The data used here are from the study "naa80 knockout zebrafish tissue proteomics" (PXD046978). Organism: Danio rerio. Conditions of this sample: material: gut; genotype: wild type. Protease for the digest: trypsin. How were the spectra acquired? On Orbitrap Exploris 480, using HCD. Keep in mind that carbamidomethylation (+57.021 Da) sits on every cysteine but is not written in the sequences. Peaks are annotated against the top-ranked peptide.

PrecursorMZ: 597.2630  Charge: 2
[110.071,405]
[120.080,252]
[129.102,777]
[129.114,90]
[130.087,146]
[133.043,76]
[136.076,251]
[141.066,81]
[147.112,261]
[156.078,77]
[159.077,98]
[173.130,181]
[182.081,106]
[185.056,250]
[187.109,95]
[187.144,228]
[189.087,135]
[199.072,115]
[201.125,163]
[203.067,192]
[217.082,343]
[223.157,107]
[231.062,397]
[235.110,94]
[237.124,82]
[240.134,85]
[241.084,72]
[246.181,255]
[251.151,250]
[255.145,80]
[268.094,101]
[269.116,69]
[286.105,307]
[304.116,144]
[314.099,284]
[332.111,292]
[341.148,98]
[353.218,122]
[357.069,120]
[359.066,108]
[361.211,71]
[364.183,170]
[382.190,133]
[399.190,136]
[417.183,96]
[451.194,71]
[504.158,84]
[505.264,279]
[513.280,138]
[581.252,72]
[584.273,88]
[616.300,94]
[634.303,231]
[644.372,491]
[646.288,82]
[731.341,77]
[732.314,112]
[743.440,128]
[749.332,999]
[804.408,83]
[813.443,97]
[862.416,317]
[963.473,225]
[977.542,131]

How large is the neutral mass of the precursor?
1192.511 Da, from (m/z − 1.00728) × 2.

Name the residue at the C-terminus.
K = lysine.

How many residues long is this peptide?
The peptide has 11 residues.

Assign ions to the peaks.
- 147.112: y1 +K
- 246.181: y2 +V
- 361.211: y3 +D
- 505.264: y5 +GS
- 634.303: y6 +E
- 749.332: y7 +D
- 862.416: y8 +I
- 963.473: y9 +T
- 231.062: b2 +DD
- 332.111: b3 +T
- 129.102: y1-18
- 130.087: y1-17
- 616.300: y6-18
- 732.314: y7-17
- 314.099: b3-18
- 203.067: a2
- 304.116: a3

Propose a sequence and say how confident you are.
- DDTIDEGSDVK | near certain, 99%

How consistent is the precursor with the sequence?
Computed m/z 597.2620, giving +1.6 ppm error.

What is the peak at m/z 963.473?
The ion at m/z 963.473 is y9, corresponding to the last 9 residues (TIDEGSDVK), charge 1+.

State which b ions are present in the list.
b2 and b3.